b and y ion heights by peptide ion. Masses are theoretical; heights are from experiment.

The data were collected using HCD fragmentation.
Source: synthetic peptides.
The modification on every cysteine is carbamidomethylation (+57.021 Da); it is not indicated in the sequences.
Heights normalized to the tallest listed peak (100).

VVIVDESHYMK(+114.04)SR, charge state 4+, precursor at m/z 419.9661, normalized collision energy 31
(175.119,7.00) <y1>,
(199.144,33.01) <b2>,
(262.151,13.00) <y2>,
(312.228,3.00) <b3>,
(468.229,28.00) <y6++>,
(504.289,16.00) <y3>,
(511.745,28.00) <y7++>,
(576.267,15.00) <y8++>,
(633.780,100.00) <y9++>,
(635.329,36.01) <y4>,
(683.314,85.01) <y10++>,
(739.856,5.00) <y11++>,
(742.398,2.00) <b7>,
(798.393,54.98) <y5>,
(935.452,12.00) <y6>,
(1022.484,7.00) <y7>,
(1266.553,2.00) <y9>

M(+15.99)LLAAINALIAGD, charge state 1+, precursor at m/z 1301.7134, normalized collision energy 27
(261.127,9.00) <b2>,
(374.211,24.00) <b3>,
(445.248,22.00) <b4>,
(516.285,56.01) <b5>,
(629.369,39.99) <b6>,
(743.412,23.00) <b7>,
(786.436,12.00) <y8>,
(814.449,100.00) <b8>,
(927.533,68.02) <b9>,
(1040.617,23.00) <b10>

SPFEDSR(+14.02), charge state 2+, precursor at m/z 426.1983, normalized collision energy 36
(185.092,16.00) <b2>,
(189.135,11.00) <y1>,
(276.167,100.00) <y2>,
(332.160,2.00) <b3>,
(382.682,6.00) <y6++>,
(391.194,17.00) <y3>,
(520.236,32.01) <y4>,
(667.305,62.99) <y5>,
(764.357,3.00) <y6>